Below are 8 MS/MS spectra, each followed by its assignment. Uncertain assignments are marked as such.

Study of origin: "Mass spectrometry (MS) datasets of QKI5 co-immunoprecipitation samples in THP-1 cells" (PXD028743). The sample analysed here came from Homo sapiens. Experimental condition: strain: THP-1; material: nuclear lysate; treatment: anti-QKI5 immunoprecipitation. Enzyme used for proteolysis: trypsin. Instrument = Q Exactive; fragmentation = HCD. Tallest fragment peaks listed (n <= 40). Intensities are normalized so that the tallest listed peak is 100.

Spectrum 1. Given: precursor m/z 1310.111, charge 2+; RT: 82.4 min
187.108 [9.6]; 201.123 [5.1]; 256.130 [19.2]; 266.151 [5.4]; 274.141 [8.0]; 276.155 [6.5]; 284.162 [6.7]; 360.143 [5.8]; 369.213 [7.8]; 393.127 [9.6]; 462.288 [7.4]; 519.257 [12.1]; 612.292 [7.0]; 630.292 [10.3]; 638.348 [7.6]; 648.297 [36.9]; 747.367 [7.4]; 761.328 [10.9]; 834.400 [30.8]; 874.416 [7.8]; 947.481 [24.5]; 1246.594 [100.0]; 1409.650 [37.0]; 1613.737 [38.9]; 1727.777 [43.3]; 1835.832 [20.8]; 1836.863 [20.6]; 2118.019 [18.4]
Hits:
1. SVSLTC(cam)MINGFYPSDISVEWE(cam)K	possible, 60%
Ions assigned:
1246.59,y10+
1727.78,y14+
1613.74,y13+
1409.65,y11+
648.30,b6+
834.40,y6+
947.48,y7+
256.13,b3-H2O+
519.26,y3+
761.33,b7-H2O+
630.29,b6-H2O+
393.13,int TC(cam)M
187.11,b2+
274.14,b3+
369.21,b4-H2O+
874.42,b8-H2O+
747.37,y5+
201.12,int SL

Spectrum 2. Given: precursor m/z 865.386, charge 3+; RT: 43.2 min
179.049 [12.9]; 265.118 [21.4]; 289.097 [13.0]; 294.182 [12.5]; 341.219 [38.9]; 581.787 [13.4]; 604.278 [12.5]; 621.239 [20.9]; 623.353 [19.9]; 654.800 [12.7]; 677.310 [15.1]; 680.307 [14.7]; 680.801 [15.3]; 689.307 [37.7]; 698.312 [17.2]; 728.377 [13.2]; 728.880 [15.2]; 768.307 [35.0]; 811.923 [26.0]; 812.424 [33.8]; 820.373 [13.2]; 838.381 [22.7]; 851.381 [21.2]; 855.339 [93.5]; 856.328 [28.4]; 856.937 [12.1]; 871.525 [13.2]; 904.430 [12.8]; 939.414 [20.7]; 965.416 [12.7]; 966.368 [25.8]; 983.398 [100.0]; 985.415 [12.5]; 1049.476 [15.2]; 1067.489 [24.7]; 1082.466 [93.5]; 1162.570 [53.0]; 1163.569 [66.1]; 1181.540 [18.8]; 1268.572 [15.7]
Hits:
1. (cam)-EYTC(cam)KVTQGTTSVVQSFNRGDC(cam)	possible, 45%
2. EYTC(cam)K(cam)VTQGTTSVVQSFNRGDC(cam)	unlikely, 15%
3. E(cam)YTC(cam)KVTQGTTSVVQSFNRGDC(cam)	unlikely, 10%
Positional isomers that this scan does not fully resolve.
Ions assigned, taking the likeliest candidate:
983.40,y8+
855.34,y7+
1082.47,y9+
768.31,y6+
966.37,y8-NH3+
1067.49,b8+
838.38,b6+
265.12,int YT
621.24,y5+
939.41,b7+
1181.54,y10+
698.31,b12-H2O++
1268.57,y11+
1049.48,b8-H2O+
820.37,b6-H2O+
179.05,y1+
654.80,b11-H2O++
604.28,b10-H2O++

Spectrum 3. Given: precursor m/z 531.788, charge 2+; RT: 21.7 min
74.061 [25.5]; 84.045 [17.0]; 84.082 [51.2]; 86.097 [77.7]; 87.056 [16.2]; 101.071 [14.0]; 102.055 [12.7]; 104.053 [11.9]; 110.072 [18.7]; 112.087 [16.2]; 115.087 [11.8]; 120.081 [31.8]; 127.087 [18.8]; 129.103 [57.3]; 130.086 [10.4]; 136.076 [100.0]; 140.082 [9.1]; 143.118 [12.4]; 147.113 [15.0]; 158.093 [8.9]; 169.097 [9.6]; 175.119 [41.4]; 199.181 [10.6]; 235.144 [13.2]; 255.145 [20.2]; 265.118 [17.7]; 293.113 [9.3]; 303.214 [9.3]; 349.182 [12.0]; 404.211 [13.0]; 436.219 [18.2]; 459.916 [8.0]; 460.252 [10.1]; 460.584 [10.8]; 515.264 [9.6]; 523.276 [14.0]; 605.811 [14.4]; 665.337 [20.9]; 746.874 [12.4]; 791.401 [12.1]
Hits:
1. FIDRATSPR	unlikely, 15%
2. RD(cam)VYLSPR	unlikely, 15%
Ions assigned, taking the likeliest candidate:
86.10,imm L/I
175.12,y1+
120.08,imm F
74.06,imm T
255.15,y2-NH3+
436.22,b8-NH3++
112.09,imm R-NH3
523.28,p-NH3++
791.40,b7+
460.25,y4+
515.26,b4-NH3+
158.09,y1-NH3+

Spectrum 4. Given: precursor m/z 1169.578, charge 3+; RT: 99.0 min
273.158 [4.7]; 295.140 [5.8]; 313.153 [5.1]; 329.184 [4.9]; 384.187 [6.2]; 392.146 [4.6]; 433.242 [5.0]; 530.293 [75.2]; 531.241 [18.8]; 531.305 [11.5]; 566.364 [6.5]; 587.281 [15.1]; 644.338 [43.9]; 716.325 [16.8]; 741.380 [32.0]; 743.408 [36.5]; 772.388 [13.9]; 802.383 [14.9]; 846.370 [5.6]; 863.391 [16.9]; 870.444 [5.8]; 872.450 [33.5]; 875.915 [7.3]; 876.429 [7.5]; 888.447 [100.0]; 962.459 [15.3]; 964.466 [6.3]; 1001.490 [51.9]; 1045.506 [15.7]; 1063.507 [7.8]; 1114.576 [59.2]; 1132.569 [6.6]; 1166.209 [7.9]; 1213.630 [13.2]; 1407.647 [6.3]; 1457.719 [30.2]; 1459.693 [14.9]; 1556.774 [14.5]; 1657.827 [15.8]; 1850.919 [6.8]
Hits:
1. (cam)-SKEEPLFPFNLDEFVTVDEVIEEVNPSQAK	possible, 45%
2. SK(cam)EEPLFPFNLDEFVTVDEVIEEVNPSQAK	unlikely, 20%
Positional isomers that this scan does not fully resolve.
Ions assigned, taking the likeliest candidate:
888.45,b7+
530.29,y5+
1114.58,y10+
1001.49,y9+
644.34,y6+
743.41,y7+
872.45,y8+
741.38,b6+
1457.72,y13+
531.24,b4+
716.33,int PFNLDE
1657.83,y15+
587.28,int PFNLD
802.38,b13++
1556.77,y14+
1213.63,y11+
875.92,b14++
1132.57,b9+
384.19,b3-H2O+
870.44,b7-H2O+
295.14,int PSQ-H2O
313.15,int PSQ
433.24,y4+
329.18,y3-NH3+
273.16,b2+
392.15,int DEF

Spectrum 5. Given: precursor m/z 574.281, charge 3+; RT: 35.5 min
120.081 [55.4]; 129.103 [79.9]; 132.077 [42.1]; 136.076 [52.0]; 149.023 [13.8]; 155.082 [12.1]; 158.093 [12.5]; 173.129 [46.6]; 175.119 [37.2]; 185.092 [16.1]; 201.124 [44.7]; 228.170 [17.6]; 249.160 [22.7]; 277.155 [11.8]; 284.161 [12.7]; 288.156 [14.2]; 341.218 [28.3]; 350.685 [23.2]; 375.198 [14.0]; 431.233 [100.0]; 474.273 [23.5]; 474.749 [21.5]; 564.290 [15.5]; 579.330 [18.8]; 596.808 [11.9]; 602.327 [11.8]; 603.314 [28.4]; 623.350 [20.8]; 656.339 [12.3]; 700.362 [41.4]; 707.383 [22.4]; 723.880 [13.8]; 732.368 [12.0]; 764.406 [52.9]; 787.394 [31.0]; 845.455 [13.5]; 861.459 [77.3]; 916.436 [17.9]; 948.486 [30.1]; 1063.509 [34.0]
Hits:
1. (cam)-GC(cam)GVVKFESPEVAER	likely, 70%
Ions assigned:
120.08,imm F
700.36,y6+
175.12,y1+
1063.51,y9+
787.39,y7+
603.31,y5+
474.27,y4+
350.69,y6++
916.44,y8+
375.20,y3+
723.88,y13++
158.09,y1-NH3+

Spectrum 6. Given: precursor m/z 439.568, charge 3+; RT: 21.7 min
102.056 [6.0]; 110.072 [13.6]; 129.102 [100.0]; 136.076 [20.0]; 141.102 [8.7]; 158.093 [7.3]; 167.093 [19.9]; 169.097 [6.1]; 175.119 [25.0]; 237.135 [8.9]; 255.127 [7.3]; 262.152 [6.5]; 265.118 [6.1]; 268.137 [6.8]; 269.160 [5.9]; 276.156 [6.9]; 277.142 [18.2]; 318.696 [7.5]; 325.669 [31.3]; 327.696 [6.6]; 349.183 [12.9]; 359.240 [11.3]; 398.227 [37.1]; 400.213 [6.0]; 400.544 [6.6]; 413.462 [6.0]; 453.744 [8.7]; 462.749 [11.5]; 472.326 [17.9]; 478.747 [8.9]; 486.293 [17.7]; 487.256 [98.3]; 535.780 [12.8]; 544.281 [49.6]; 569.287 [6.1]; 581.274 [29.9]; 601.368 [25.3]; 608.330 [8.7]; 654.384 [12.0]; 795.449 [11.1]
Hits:
1. TKYEH(cam)ELALR	likely, 75%
Ions assigned:
544.28,y8++
398.23,y6++
601.37,y5+
175.12,y1+
136.08,imm Y
472.33,y4+
110.07,imm H
462.75,y7++
359.24,y3+
795.45,y6+
453.74,y7-H2O++
608.33,y9++
158.09,y1-NH3+
102.06,imm E

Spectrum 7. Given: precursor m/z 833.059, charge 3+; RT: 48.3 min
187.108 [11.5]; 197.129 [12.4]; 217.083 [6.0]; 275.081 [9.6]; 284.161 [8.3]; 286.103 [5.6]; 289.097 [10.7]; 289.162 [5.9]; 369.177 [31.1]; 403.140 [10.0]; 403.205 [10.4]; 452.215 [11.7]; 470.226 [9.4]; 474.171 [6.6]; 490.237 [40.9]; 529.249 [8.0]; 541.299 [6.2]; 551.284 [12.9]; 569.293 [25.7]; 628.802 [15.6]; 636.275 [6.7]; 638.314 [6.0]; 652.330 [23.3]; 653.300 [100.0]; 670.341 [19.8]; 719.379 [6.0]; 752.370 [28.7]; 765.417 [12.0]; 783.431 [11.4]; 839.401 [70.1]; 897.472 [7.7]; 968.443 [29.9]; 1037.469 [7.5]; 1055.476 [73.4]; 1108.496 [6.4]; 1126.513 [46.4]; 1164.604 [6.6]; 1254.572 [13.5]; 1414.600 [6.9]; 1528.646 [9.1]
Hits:
1. SVPVGDTVTINC(cam)QASQ(deam)SVYSNNR	confident, 99%
Mods: carbamidomethylation on C12 and deamidation on Q16; Theoretical neutral mass: 2496.1551 Da
Ions assigned:
653.30,y5+
1055.48,y9+
839.40,y7+
1126.51,y10+
490.24,y4+
369.18,int PVGD
968.44,y8+
752.37,y6+
569.29,int PVGDTV
1254.57,y11+
197.13,int VP
187.11,b2+
289.10,int C(cam)Q
403.21,y3+
403.14,int NC(cam)Q
275.08,int NC(cam)
470.23,int PVGDT
1528.65,y13+
284.16,b3+
1037.47,y9-H2O+
1414.60,y12+
636.28,y5-NH3+
1108.50,y10-H2O+
638.31,b7-H2O+
217.08,int DT
289.16,y2+

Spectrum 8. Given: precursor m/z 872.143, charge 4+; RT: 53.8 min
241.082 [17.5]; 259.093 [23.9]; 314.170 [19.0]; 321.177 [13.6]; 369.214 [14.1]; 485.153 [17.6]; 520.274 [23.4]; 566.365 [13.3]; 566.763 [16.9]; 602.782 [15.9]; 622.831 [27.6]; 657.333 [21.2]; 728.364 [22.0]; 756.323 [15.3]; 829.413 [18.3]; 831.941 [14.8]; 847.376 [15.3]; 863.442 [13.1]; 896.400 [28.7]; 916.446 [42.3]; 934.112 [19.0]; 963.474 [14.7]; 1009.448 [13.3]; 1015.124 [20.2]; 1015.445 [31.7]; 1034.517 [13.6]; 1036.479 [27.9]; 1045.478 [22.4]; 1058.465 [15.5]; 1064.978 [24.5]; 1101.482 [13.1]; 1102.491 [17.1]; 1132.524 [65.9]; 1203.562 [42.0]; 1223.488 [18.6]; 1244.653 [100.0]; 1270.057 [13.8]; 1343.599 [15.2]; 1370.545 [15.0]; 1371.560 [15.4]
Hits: none found